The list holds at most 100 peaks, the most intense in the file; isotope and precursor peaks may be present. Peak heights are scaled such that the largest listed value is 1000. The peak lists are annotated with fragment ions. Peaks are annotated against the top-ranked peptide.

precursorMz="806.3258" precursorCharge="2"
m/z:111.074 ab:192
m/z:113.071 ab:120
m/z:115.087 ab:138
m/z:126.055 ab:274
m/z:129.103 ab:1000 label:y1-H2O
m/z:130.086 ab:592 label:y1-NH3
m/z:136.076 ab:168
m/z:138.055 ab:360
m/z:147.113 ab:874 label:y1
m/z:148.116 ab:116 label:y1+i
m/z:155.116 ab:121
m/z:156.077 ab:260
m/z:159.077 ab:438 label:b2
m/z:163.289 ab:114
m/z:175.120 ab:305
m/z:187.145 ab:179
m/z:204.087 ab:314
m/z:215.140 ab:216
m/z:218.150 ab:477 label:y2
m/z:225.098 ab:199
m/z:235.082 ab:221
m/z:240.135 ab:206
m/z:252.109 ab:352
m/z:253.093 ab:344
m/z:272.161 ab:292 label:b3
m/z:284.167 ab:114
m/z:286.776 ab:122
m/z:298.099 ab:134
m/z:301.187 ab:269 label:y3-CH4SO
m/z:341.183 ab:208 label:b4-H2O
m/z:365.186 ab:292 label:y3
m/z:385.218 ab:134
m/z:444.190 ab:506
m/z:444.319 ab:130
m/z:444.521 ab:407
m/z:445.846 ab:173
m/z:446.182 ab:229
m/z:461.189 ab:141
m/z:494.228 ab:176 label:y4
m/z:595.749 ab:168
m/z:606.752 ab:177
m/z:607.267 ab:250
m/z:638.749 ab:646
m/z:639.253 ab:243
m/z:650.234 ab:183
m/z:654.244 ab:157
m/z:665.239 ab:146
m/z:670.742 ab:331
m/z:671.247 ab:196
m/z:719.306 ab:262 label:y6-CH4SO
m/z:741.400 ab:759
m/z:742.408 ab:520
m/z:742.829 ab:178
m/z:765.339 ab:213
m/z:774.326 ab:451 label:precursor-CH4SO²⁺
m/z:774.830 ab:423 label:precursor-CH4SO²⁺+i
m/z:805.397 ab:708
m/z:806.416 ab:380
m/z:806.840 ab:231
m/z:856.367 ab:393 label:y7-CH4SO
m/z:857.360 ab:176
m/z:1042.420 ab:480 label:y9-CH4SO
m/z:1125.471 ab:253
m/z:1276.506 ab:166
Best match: TGLSM(ox)GEHC(cam)EEM(ox)AK 0.90
Calculated monoisotopic mass: 1610.6375 Da | Error: -0.3 ppm | Share of listed intensity explained: 35% | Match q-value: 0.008 | Measured neutral mass: 1610.637 Da | Order not fixed by the main ion series: T1-G2, S4-E10

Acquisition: Proteolysis was carried out with trypsin. Instrument used: Q Exactive. Fragmentation used: HCD.